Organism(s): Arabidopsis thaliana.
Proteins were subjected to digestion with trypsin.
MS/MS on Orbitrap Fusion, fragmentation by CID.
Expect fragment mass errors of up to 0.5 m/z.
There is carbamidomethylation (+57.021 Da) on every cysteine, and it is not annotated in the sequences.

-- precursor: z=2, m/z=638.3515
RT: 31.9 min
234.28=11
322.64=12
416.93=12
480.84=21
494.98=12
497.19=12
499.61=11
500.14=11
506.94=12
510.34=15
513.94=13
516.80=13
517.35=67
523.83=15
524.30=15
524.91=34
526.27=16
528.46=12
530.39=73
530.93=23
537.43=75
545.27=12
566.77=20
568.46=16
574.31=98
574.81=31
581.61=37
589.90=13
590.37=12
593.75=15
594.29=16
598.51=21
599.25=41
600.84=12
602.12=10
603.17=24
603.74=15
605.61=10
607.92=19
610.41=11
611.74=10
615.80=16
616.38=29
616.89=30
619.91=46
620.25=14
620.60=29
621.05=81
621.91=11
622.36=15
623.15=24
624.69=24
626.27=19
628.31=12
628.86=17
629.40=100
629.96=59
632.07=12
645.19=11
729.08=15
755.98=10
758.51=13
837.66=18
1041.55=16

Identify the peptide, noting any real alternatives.
SEVSDLKTQLR [98%]

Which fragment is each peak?
629.40: parent-H2O++ | 530.39: y9++ | 517.35: y4 | 480.84: y8++ | 758.51: y6 | 500.14: b5-H2O or y4-NH3

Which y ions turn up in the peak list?
y4, y6, y8 and y9.